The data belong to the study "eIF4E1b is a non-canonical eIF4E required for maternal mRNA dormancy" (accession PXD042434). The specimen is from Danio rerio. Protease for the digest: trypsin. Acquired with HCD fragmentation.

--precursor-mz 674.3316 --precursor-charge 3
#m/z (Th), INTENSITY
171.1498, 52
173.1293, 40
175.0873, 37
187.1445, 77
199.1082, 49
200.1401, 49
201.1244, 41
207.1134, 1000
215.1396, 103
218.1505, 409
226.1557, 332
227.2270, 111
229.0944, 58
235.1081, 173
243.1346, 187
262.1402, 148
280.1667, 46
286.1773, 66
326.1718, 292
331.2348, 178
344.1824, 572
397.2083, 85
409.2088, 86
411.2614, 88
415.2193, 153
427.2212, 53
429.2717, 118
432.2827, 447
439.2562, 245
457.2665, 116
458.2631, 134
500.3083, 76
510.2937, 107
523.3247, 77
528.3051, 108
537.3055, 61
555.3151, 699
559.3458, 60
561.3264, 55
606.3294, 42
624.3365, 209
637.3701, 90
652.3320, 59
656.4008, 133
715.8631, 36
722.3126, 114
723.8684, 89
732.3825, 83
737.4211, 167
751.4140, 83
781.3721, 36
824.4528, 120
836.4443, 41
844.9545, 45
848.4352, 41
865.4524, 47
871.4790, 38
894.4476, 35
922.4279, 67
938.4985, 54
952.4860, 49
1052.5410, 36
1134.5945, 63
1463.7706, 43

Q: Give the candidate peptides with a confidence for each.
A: AYPKPTVNNNSIS[Phospho]PPVDK (near certain, 99%)

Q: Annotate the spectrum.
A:
- y2+, 262.1402
- y4+, 458.2631
- y5+, 555.3151
- y6+, 722.3126
- y8+, 922.4279
- y14++, 781.3721
- b2+, 235.1081
- b8+, 871.4790
- y3-NH3+, 344.1824
- y5-H2O+, 537.3055
- y6-H3PO4+, 624.3365
- y7-H3PO4+, 737.4211
- y8-H3PO4+, 824.4528
- y9-H3PO4+, 938.4985
- y10-H3PO4+, 1052.5410
- y14-H3PO4++, 732.3825
- y16-H3PO4++, 844.9545
- a2+, 207.1134
- internal-TV-CO, 173.1293
- internal-PT, 199.1082
- internal-TV, 201.1244
- internal-PK, 226.1557
- internal-NN, 229.0944
- internal-PPVD, 409.2088
- internal-PKPTV, 523.3247
- internal-PKPTVN, 637.3701